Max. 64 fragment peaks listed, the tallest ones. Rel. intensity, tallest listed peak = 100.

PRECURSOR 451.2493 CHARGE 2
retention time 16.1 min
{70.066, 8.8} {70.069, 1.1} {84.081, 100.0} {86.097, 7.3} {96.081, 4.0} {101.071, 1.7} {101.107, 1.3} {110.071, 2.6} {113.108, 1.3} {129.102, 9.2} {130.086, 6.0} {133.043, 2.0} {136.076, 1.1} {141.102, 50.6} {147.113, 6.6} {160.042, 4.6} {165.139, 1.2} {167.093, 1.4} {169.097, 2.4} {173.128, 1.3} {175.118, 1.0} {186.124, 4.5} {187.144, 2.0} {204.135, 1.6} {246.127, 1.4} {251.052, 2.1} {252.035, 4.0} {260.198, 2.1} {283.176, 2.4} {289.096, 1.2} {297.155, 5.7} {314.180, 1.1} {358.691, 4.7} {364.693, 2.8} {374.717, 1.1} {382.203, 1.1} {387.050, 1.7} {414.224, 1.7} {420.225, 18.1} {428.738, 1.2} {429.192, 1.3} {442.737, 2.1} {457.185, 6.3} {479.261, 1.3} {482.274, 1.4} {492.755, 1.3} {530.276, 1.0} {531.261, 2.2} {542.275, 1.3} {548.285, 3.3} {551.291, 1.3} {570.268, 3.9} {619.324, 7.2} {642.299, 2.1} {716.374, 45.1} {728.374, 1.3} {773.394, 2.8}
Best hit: [+57.0215]-KPAQC[+57.0215]LK
Certainty: likely
Runners-up: K[+57.0215]PAQC[+57.0215]LK [long shot]
These differ only in where the modification sits.
What each peak is under the best match: 84.08 [immonium K-NH3], 716.37 [y6], 420.23 [y3], 129.10 [y1-H2O], 70.07 [immonium P], 86.10 [immonium L/I], 619.32 [y5], 147.11 [y1], 457.19 [internal-PAQC[+57.0215]], 130.09 [y1-NH3], 297.16 [internal-PAQ], 358.69 [y6^2], 186.12 [b1], 570.27 [internal-PAQC[+57.0215]L], 548.29 [y4], 283.18 [b2], 531.26 [y4-NH3], 642.30 [b5], 442.74 [p-NH3^2], 260.20 [y2], 133.04 [immonium C(cam)], 101.07 [immonium Q], 482.27 [b4], 101.11 [immonium K], 530.28 [y4-H2O]

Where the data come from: Protease: trypsin. Instrument used: Q Exactive. Fragmentation used: HCD.